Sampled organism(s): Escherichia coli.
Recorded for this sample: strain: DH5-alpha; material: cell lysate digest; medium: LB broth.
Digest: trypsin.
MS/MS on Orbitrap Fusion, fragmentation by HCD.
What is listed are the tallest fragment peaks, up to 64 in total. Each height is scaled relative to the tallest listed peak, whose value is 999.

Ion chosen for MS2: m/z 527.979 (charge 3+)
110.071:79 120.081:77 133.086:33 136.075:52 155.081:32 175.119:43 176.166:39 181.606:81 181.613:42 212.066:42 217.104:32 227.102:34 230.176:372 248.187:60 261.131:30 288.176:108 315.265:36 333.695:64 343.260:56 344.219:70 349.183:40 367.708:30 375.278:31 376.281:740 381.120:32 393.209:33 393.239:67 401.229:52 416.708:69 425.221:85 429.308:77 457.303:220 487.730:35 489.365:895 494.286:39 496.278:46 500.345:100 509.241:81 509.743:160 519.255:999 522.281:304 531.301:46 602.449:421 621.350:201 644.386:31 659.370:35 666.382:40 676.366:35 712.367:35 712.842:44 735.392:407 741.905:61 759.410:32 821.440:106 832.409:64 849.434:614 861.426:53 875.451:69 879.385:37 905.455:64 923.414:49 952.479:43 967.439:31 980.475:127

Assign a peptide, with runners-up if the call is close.
(tmt)-YEVNNMLLK(tmt), firm

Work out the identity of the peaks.
136.075	immonium Y
376.281	y1
393.239	b1
489.365	y2
494.286	a2
522.281	b2
602.449	y3
621.350	b3
735.392	b4
821.440	a5
832.409	b5-NH3
849.434	b5
952.479	a6
980.475	b6